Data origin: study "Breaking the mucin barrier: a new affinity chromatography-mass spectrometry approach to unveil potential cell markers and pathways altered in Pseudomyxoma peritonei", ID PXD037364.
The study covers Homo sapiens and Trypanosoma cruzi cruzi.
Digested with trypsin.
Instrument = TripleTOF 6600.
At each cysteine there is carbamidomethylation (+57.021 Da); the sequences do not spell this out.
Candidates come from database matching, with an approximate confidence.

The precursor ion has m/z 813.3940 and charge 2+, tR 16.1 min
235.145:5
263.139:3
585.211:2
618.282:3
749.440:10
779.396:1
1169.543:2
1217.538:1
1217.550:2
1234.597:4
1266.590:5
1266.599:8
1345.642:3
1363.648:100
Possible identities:
1) YVPPSSTDRSPYEK [highly likely, 90%]
Chemical formula: C72H108N18O25; Error: +0.1 ppm; Backbone bonds with an ion: 3 of 13; From protein: Mucin-1 (MUC1, P15941); Residues: 1218-1231; Organism: Homo sapiens; Order not fixed by the main ion series: Y1-V2, S5-K14
Peak assignments: 1363.648 y12 | 1266.599 y11 | 235.145 a2 | 1345.642 y12-H2O | 263.139 b2 | 1169.543 y10